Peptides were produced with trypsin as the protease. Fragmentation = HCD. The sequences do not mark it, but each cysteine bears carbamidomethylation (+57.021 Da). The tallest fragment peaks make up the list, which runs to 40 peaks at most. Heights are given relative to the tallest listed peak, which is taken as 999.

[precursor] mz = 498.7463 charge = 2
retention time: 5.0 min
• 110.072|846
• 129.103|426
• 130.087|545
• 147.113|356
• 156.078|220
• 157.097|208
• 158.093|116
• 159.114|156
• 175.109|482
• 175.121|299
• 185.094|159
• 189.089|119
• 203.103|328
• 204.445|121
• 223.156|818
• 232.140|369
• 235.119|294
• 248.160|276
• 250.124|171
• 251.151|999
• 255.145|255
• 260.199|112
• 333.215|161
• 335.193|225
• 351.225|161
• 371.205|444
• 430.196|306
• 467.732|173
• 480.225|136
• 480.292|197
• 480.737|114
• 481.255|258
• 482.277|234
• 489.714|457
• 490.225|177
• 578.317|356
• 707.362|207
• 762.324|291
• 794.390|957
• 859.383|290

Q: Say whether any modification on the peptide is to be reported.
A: Negative.

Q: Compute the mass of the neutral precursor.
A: The m/z less the proton mass (1.00728), all multiplied by 2, is 995.478 Da.

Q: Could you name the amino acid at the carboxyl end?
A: Lysine, symbol K.

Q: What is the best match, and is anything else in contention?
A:
#1 TTSEGSVSTK [0.99]

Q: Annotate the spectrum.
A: 129.10 is y1-H2O, 130.09 is y1-NH3, 147.11 is y1, 175.11 is a2, 185.09 is b2-H2O, 203.10 is b2, 248.16 is y2, 335.19 is y3, 578.32 is y6, 707.36 is y7, 794.39 is y8

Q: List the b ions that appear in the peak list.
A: b2.

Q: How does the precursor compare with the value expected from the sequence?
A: Theoretical m/z 498.7458; mass error +0.9 ppm.